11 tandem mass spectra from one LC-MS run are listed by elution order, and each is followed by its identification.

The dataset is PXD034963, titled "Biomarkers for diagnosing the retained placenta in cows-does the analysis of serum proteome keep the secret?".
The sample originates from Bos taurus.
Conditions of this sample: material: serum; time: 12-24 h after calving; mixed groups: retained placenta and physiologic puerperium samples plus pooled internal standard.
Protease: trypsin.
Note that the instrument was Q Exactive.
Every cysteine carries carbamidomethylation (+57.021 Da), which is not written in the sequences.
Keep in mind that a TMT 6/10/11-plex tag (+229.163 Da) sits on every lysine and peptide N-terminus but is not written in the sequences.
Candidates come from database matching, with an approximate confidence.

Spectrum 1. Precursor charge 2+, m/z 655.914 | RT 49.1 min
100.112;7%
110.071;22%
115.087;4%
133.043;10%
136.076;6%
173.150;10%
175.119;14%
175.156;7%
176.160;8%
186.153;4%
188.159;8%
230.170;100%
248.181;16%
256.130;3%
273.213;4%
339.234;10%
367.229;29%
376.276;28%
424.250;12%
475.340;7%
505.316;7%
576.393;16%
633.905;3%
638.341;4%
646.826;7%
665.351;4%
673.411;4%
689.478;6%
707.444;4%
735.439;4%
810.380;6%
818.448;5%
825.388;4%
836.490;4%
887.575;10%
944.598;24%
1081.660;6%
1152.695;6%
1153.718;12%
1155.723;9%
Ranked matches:
  HGPTITVK, 99%
Cleavages seen: 6 of 7
Peak labels:
100.112;7% <none>
110.071;22% <H immonium>
115.087;4% <none>
133.043;10% <none>
136.076;6% <none>
173.150;10% <none>
175.119;14% <none>
175.156;7% <none>
176.160;8% <none>
186.153;4% <none>
188.159;8% <none>
230.170;100% <cleaved tag>
248.181;16% <none>
256.130;3% <int. GPT>
273.213;4% <none>
339.234;10% <a1>
367.229;29% <b1>
376.276;28% <y1>
424.250;12% <b2>
475.340;7% <y2>
505.316;7% <none>
576.393;16% <y3>
633.905;3% <none>
638.341;4% <none>
646.826;7% <none>
665.351;4% <none>
673.411;4% <none>
689.478;6% <y4>
707.444;4% <a5>
735.439;4% <b5>
810.380;6% <none>
818.448;5% <none>
825.388;4% <none>
836.490;4% <b6>
887.575;10% <y6>
944.598;24% <y7>
1081.660;6% <none>
1152.695;6% <none>
1153.718;12% <none>
1155.723;9% <none>

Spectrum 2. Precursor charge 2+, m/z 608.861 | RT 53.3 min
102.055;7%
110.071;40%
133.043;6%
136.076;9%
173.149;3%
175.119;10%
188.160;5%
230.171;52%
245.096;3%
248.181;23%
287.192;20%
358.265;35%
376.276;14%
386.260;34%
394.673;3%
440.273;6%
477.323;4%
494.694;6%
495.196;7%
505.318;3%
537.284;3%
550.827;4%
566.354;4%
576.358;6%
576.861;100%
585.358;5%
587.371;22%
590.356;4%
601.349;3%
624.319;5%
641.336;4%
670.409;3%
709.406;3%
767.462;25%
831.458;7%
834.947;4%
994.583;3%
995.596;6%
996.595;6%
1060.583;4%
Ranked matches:
  GVPM[+15.9949]PNK, 95%
Cleavages seen: 4 of 6
Peak labels:
102.055;7% <none>
110.071;40% <none>
133.043;6% <none>
136.076;9% <none>
173.149;3% <none>
175.119;10% <none>
188.160;5% <none>
230.171;52% <cleaved tag>
245.096;3% <none>
248.181;23% <none>
287.192;20% <b1>
358.265;35% <a2>
376.276;14% <y1>
386.260;34% <b2>
394.673;3% <none>
440.273;6% <none>
477.323;4% <none>
494.694;6% <none>
495.196;7% <none>
505.318;3% <none>
537.284;3% <none>
550.827;4% <none>
566.354;4% <b4-CH4SO>
576.358;6% <none>
576.861;100% <prec-CH4SO++>
585.358;5% <none>
587.371;22% <y3>
590.356;4% <none>
601.349;3% <none>
624.319;5% <none>
641.336;4% <none>
670.409;3% <y4-CH4SO>
709.406;3% <none>
767.462;25% <y5-CH4SO>
831.458;7% <y5>
834.947;4% <none>
994.583;3% <none>
995.596;6% <none>
996.595;6% <none>
1060.583;4% <none>

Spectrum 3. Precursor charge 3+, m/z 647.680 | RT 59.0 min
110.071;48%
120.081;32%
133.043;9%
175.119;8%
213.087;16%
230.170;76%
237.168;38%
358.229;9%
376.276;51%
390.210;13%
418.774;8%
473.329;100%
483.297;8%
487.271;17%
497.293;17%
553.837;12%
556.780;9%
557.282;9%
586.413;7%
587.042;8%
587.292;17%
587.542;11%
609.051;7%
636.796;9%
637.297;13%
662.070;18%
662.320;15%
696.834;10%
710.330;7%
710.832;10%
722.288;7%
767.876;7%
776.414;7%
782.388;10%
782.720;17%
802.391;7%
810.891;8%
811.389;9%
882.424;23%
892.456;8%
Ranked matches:
  KNYELLCGDNTR, 90%
Cleavages seen: 5 of 11
Peak labels:
110.071;48% <none>
120.081;32% <none>
133.043;9% <C(cam) immonium>
175.119;8% <y1>
213.087;16% <none>
230.170;76% <cleaved tag>
237.168;38% <none>
358.229;9% <none>
376.276;51% <none>
390.210;13% <y3>
418.774;8% <none>
473.329;100% <none>
483.297;8% <none>
487.271;17% <none>
497.293;17% <b4++>
553.837;12% <b5++>
556.780;9% <none>
557.282;9% <none>
586.413;7% <none>
587.042;8% <none>
587.292;17% <none>
587.542;11% <none>
609.051;7% <none>
636.796;9% <none>
637.297;13% <none>
662.070;18% <none>
662.320;15% <none>
696.834;10% <none>
710.330;7% <none>
710.832;10% <none>
722.288;7% <y6>
767.876;7% <none>
776.414;7% <b9++>
782.388;10% <none>
782.720;17% <none>
802.391;7% <none>
810.891;8% <none>
811.389;9% <none>
882.424;23% <none>
892.456;8% <none>

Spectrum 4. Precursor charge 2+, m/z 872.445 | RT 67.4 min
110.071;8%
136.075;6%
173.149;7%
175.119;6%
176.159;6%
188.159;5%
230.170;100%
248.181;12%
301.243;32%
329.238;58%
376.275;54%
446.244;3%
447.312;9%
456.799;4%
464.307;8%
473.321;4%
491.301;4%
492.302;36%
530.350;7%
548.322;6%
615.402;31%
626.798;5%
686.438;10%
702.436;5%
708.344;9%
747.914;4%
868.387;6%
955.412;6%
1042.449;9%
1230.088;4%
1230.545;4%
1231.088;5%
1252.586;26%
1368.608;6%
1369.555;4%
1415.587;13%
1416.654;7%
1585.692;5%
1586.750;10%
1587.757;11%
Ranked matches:
  VYPLSSCCGDK, 99%
Cleavages seen: 8 of 10
Peak labels:
110.071;8% <none>
136.075;6% <Y immonium>
173.149;7% <none>
175.119;6% <none>
176.159;6% <none>
188.159;5% <none>
230.170;100% <cleaved tag>
248.181;12% <none>
301.243;32% <a1>
329.238;58% <b1>
376.275;54% <y1>
446.244;3% <none>
447.312;9% <none>
456.799;4% <none>
464.307;8% <a2>
473.321;4% <none>
491.301;4% <y2>
492.302;36% <b2>
530.350;7% <none>
548.322;6% <y3>
615.402;31% <none>
626.798;5% <y9++>
686.438;10% <none>
702.436;5% <b4>
708.344;9% <none>
747.914;4% <none>
868.387;6% <y5>
955.412;6% <y6>
1042.449;9% <y7>
1230.088;4% <none>
1230.545;4% <none>
1231.088;5% <none>
1252.586;26% <y9>
1368.608;6% <b10>
1369.555;4% <none>
1415.587;13% <none>
1416.654;7% <none>
1585.692;5% <none>
1586.750;10% <none>
1587.757;11% <none>

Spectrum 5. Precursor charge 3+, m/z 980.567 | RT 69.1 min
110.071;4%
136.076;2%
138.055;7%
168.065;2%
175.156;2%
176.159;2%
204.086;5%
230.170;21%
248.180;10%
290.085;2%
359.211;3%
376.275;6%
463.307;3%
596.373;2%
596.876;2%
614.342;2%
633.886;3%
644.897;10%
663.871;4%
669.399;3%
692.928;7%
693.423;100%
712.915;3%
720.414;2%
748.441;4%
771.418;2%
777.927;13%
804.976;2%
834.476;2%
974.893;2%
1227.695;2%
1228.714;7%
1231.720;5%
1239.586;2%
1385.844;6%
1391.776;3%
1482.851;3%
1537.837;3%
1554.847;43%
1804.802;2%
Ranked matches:
  GPAREPQVYVLDPPKEELSK, 90%
Cleavages seen: 9 of 19
Peak labels:
110.071;4% <none>
136.076;2% <Y immonium>
138.055;7% <none>
168.065;2% <none>
175.156;2% <none>
176.159;2% <none>
204.086;5% <none>
230.170;21% <cleaved tag>
248.180;10% <none>
290.085;2% <none>
359.211;3% <none>
376.275;6% <y1>
463.307;3% <y2>
596.373;2% <y6++>
596.876;2% <y6++ iso1>
614.342;2% <b9++>
633.886;3% <none>
644.897;10% <y7++>
663.871;4% <b10++>
669.399;3% <none>
692.928;7% <none>
693.423;100% <y8++>
712.915;3% <none>
720.414;2% <b11++>
748.441;4% <none>
771.418;2% <none>
777.927;13% <b12++>
804.976;2% <none>
834.476;2% <y5>
974.893;2% <prec-NH3+++>
1227.695;2% <none>
1228.714;7% <none>
1231.720;5% <none>
1239.586;2% <none>
1385.844;6% <y8>
1391.776;3% <none>
1482.851;3% <y9-H2O>
1537.837;3% <none>
1554.847;43% <b12>
1804.802;2% <none>

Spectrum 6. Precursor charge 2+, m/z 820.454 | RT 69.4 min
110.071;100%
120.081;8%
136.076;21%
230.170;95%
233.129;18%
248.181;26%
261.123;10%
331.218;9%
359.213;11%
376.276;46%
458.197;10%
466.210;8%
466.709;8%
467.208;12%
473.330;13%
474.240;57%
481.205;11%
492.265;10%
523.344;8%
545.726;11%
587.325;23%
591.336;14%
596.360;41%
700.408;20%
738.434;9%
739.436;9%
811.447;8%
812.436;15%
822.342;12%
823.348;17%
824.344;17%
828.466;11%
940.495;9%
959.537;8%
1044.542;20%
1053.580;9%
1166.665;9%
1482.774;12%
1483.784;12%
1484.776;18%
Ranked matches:
  EDIIQTDGYK, 99%
Cleavages seen: 7 of 9
Peak labels:
110.071;100% <none>
120.081;8% <none>
136.076;21% <Y immonium>
230.170;95% <cleaved tag>
233.129;18% <none>
248.181;26% <none>
261.123;10% <none>
331.218;9% <a1>
359.213;11% <b1>
376.276;46% <y1>
458.197;10% <none>
466.210;8% <none>
466.709;8% <none>
467.208;12% <none>
473.330;13% <none>
474.240;57% <b2>
481.205;11% <none>
492.265;10% <none>
523.344;8% <none>
545.726;11% <none>
587.325;23% <b3>
591.336;14% <none>
596.360;41% <y3>
700.408;20% <b4>
738.434;9% <none>
739.436;9% <none>
811.447;8% <prec-H2O++>
812.436;15% <y5>
822.342;12% <none>
823.348;17% <none>
824.344;17% <none>
828.466;11% <b5>
940.495;9% <y6>
959.537;8% <none>
1044.542;20% <b7>
1053.580;9% <y7>
1166.665;9% <y8>
1482.774;12% <none>
1483.784;12% <none>
1484.776;18% <none>

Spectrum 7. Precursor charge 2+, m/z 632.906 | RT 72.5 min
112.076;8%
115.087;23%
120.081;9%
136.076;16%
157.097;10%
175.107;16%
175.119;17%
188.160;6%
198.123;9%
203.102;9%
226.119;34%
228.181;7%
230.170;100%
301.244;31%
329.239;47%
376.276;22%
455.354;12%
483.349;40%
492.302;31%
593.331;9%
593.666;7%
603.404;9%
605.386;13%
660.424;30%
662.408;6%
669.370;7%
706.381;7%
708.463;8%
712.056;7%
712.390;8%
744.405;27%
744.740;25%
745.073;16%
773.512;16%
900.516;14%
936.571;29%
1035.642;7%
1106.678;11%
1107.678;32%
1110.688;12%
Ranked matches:
  VYLGGGLK, 99%
Cleavages seen: 5 of 7
Peak labels:
112.076;8% <none>
115.087;23% <none>
120.081;9% <none>
136.076;16% <Y immonium>
157.097;10% <none>
175.107;16% <none>
175.119;17% <none>
188.160;6% <none>
198.123;9% <none>
203.102;9% <none>
226.119;34% <none>
228.181;7% <none>
230.170;100% <cleaved tag>
301.244;31% <a1>
329.239;47% <b1>
376.276;22% <y1>
455.354;12% <none>
483.349;40% <none>
492.302;31% <b2>
593.331;9% <none>
593.666;7% <none>
603.404;9% <y4>
605.386;13% <b3>
660.424;30% <y5>
662.408;6% <b4>
669.370;7% <none>
706.381;7% <none>
708.463;8% <none>
712.056;7% <none>
712.390;8% <none>
744.405;27% <none>
744.740;25% <none>
745.073;16% <none>
773.512;16% <y6>
900.516;14% <none>
936.571;29% <y7>
1035.642;7% <none>
1106.678;11% <none>
1107.678;32% <none>
1110.688;12% <none>

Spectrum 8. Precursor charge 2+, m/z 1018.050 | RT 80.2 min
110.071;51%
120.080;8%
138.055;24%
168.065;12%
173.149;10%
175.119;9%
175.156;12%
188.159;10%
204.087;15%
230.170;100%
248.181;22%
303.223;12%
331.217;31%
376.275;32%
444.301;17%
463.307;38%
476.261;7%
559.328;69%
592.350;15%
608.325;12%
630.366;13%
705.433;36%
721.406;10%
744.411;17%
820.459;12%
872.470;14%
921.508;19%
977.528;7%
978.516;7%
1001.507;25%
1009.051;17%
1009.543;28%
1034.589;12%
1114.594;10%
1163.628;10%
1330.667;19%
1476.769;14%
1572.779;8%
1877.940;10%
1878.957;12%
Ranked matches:
  TLDANQEITDLESK, 99%
Cleavages seen: 13 of 13
Peak labels:
110.071;51% <none>
120.080;8% <none>
138.055;24% <none>
168.065;12% <none>
173.149;10% <none>
175.119;9% <none>
175.156;12% <none>
188.159;10% <none>
204.087;15% <none>
230.170;100% <cleaved tag>
248.181;22% <none>
303.223;12% <a1>
331.217;31% <b1>
376.275;32% <y1>
444.301;17% <b2>
463.307;38% <y2>
476.261;7% <none>
559.328;69% <b3>
592.350;15% <y3>
608.325;12% <none>
630.366;13% <b4>
705.433;36% <y4>
721.406;10% <none>
744.411;17% <b5>
820.459;12% <y5>
872.470;14% <b6>
921.508;19% <y6>
977.528;7% <none>
978.516;7% <none>
1001.507;25% <b7>
1009.051;17% <prec-H2O++>
1009.543;28% <prec-NH3++>
1034.589;12% <y7>
1114.594;10% <b8>
1163.628;10% <y8>
1330.667;19% <b10>
1476.769;14% <y11>
1572.779;8% <none>
1877.940;10% <none>
1878.957;12% <none>

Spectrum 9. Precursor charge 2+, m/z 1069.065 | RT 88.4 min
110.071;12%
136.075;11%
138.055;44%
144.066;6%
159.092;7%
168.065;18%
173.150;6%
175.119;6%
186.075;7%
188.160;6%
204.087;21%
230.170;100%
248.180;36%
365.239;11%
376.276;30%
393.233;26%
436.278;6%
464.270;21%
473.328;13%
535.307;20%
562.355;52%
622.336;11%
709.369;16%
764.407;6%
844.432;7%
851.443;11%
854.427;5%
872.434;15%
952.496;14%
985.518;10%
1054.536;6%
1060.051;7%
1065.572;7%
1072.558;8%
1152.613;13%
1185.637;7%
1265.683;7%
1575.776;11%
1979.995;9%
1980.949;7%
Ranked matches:
  YAASSYLSLTSSDWK, 99%
Cleavages seen: 13 of 14
Peak labels:
110.071;12% <none>
136.075;11% <Y immonium>
138.055;44% <none>
144.066;6% <none>
159.092;7% <W immonium>
168.065;18% <none>
173.150;6% <none>
175.119;6% <none>
186.075;7% <none>
188.160;6% <none>
204.087;21% <none>
230.170;100% <cleaved tag>
248.180;36% <none>
365.239;11% <a1>
376.276;30% <y1>
393.233;26% <b1>
436.278;6% <a2>
464.270;21% <b2>
473.328;13% <none>
535.307;20% <b3>
562.355;52% <y2>
622.336;11% <b4>
709.369;16% <b5>
764.407;6% <y4>
844.432;7% <none>
851.443;11% <y5>
854.427;5% <b6-H2O>
872.434;15% <b6>
952.496;14% <y6>
985.518;10% <b7>
1054.536;6% <b8-H2O>
1060.051;7% <prec-H2O++>
1065.572;7% <y7>
1072.558;8% <b8>
1152.613;13% <y8>
1185.637;7% <b9>
1265.683;7% <y9>
1575.776;11% <b13>
1979.995;9% <none>
1980.949;7% <none>

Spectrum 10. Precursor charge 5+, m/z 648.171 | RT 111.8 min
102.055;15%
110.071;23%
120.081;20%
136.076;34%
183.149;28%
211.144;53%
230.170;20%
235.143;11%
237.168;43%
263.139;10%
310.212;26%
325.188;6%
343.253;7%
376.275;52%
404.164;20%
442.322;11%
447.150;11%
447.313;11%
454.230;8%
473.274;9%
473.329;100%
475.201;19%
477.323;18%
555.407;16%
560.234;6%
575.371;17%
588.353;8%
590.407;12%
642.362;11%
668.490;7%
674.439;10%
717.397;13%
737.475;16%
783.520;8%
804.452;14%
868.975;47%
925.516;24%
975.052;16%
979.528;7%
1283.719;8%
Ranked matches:
  IVLLDESFHPLNELVPLVYVEDPK, 99%
Cleavages seen: 15 of 23
Peak labels:
102.055;15% <E immonium>
110.071;23% <H immonium>
120.081;20% <F immonium>
136.076;34% <Y immonium>
183.149;28% <int. PL-CO>
211.144;53% <int. PL>
230.170;20% <cleaved tag>
235.143;11% <int. VY-CO>
237.168;43% <y2++>
263.139;10% <int. VY>
310.212;26% <int. LVP>
325.188;6% <int. PLN>
343.253;7% <b1>
376.275;52% <y1>
404.164;20% <none>
442.322;11% <b2>
447.150;11% <none>
447.313;11% <none>
454.230;8% <int. PLNE>
473.274;9% <int. PLVY>
473.329;100% <y2>
475.201;19% <none>
477.323;18% <none>
555.407;16% <b3>
560.234;6% <none>
575.371;17% <none>
588.353;8% <y3>
590.407;12% <none>
642.362;11% <b9++>
668.490;7% <b4>
674.439;10% <none>
717.397;13% <y4>
737.475;16% <none>
783.520;8% <b5>
804.452;14% <b12++>
868.975;47% <b13++>
925.516;24% <b14++>
975.052;16% <b15++>
979.528;7% <y6>
1283.719;8% <b9>

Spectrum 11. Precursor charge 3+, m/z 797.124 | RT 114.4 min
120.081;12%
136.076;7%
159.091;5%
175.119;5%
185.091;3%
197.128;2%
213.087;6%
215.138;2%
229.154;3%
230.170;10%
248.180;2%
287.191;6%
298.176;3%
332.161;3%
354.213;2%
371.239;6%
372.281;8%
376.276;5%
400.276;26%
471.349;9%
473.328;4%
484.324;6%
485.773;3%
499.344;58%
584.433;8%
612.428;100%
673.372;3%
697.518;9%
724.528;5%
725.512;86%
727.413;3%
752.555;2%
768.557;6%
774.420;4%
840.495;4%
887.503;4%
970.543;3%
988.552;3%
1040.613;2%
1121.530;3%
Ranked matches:
  VTNETLTLTFTVLQDIPVR, 90%
Cleavages seen: 10 of 18
Peak labels:
120.081;12% <F immonium>
136.076;7% <none>
159.091;5% <none>
175.119;5% <y1>
185.091;3% <none>
197.128;2% <none>
213.087;6% <none>
215.138;2% <none>
229.154;3% <none>
230.170;10% <cleaved tag>
248.180;2% <none>
287.191;6% <none>
298.176;3% <none>
332.161;3% <none>
354.213;2% <y3-NH3>
371.239;6% <y3>
372.281;8% <none>
376.276;5% <none>
400.276;26% <none>
471.349;9% <none>
473.328;4% <none>
484.324;6% <y4>
485.773;3% <none>
499.344;58% <none>
584.433;8% <none>
612.428;100% <none>
673.372;3% <b4>
697.518;9% <none>
724.528;5% <none>
725.512;86% <none>
727.413;3% <y6>
752.555;2% <none>
768.557;6% <none>
774.420;4% <b5>
840.495;4% <y7>
887.503;4% <b6>
970.543;3% <b7-H2O>
988.552;3% <b7>
1040.613;2% <y9>
1121.530;3% <none>